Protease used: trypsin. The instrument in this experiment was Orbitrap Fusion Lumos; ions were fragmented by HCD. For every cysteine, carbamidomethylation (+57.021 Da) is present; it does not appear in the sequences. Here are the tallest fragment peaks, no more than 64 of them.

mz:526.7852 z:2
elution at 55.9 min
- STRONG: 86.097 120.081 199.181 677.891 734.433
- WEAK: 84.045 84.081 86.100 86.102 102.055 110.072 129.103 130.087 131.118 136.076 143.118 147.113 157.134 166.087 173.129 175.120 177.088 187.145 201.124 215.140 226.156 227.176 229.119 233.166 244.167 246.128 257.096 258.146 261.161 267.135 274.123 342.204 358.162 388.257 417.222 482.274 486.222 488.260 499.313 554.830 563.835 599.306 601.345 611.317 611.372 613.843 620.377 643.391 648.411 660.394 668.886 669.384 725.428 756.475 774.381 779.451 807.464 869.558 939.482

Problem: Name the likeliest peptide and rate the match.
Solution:
1) LCMFLLQK, 99%

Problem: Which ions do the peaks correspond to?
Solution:
- Imm-L/I, 86.097
- Imm-F, 120.081
- y1-18, 129.103
- y6, 779.451
- b2, 274.123
- y1, 147.113
- Imm-K-17, 84.081
- Imm-Q-17, 84.045
- y5, 648.411
- y1-17, 130.087
- y3, 388.257
- y7, 939.482
- y2-17, 258.146
- a2, 246.128
Likely co-fragmented peptide: ILDLEQLLDRKPK (3+, m/z 527.65): b2 227.176, y2 244.167, b3 342.204, y5 643.391, y6 756.475, y7 869.558